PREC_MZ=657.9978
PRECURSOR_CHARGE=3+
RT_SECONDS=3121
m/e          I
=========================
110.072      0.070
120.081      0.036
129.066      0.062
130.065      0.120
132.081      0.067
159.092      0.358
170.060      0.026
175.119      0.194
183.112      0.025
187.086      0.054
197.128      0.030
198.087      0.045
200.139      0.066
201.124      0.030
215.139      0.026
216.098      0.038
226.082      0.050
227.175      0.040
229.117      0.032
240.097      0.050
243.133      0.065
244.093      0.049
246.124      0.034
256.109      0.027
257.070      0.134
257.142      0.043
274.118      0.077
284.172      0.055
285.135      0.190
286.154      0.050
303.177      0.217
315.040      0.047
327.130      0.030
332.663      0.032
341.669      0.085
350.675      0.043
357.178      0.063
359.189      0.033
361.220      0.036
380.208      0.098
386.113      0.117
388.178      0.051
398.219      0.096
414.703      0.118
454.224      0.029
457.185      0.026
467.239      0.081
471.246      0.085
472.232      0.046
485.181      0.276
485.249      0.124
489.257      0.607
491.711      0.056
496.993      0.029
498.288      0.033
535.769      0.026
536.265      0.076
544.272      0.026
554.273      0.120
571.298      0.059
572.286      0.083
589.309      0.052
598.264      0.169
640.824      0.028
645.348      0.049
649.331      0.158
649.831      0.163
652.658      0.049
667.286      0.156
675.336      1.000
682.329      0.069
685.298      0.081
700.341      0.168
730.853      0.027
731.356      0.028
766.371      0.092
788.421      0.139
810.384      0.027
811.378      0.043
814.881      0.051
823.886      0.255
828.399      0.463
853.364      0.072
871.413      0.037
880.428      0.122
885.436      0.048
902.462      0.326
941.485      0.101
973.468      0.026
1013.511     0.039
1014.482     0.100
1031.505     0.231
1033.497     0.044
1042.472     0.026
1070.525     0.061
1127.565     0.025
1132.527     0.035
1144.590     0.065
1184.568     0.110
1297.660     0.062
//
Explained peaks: 675.336 is y4; 489.257 is y3; 828.399 is b7; 159.092 is immonium W; 902.462 is y6; 1031.505 is y7; 303.177 is y2; 175.119 is y1; 285.135 is b2; 700.341 is b6; 649.831 is b11++ 13C; 649.331 is b11++; 788.421 is y5; 485.249 is b4; 554.273 is b5-H2O; 414.703 is b7++; 1184.568 is b10; 941.485 is b8; 1014.482 is y7-NH3; 380.208 is b3-H2O; 398.219 is b3; 341.669 is b6-H2O++; 471.246 is b8++; 572.286 is b5; 467.239 is b4-H2O; 110.072 is immonium H; 682.329 is b6-H2O; 243.133 is LE internal; 1144.590 is y8; 357.178 is LEN internal; 1297.660 is b11; 1070.525 is b9; 226.082 is EN-H2O internal; 286.154 is y2-NH3; 244.093 is EN internal; 885.436 is y6-NH3; 472.232 is y3-NH3; 198.087 is SQ-H2O internal; 257.142 is a2; 350.675 is b6++; 811.378 is b7-NH3; 216.098 is SQ internal; 120.081 is immonium F; 201.124 is LS internal; 810.384 is b7-H2O; 215.139 is LE-CO internal; 535.769 is b9++; 183.112 is LS-H2O internal; 1127.565 is y8-NH3
First choice: HFLSSQQLENIWWQR (0.99)
Mods: none; Theoretical neutral mass: 1970.9751 Da; Error: -1.8 ppm; Matched intensity: 67%; Protein match: LLGL scribble cell polarity complex component 2 (LLGL2, Q6P1M3); Location: 226-240; Protein's organism: Homo sapiens; Observed mass: 1970.972 Da; Order not fixed by the main ion series: H1-F2

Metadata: Sample: Homo sapiens. For these spectra the fragmentation method was HCD.